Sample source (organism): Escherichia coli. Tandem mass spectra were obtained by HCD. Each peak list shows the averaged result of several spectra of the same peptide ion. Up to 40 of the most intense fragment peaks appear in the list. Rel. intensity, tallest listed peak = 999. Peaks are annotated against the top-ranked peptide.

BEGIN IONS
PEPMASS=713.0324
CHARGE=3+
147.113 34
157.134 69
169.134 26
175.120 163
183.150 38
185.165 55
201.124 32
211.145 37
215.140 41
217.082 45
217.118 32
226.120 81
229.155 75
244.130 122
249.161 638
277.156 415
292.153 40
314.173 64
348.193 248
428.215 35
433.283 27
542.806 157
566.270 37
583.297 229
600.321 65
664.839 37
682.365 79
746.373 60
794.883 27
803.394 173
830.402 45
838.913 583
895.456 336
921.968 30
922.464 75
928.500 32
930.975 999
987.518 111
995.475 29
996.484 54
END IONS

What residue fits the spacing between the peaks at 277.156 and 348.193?
The residue mass of alanine (A) is 71.037, which matches the gap of 71.037.

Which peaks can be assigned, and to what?
y1 +R: 175.120
y5: 583.297
y5^2+: 292.153
y6 +V: 682.365
y8 +FV: 928.500
y9^2+ +R: 542.806
y10^2+ +D: 600.321
y11^2+ +E: 664.839
y12^2+ +Y: 746.373
y13^2+ +N: 803.394
y14^2+ +A: 838.913
y15^2+ +I: 895.456
y16^2+ +A: 930.975
y17^2+ +L: 987.518
b2 +YL: 277.156
b3 +A: 348.193
y5-17: 566.270
y13-17^2+: 794.883
y14-17^2+: 830.402
y16-18^2+: 921.968
y16-17^2+: 922.464
a2: 249.161

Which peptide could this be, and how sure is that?
YLAIANYEDRFVVPSSHR
Assignment confidence: very high, 99%

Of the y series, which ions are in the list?
y1, y5, y6, y8, y9, y10, y11, y12, y13, y14, y15, y16 and y17.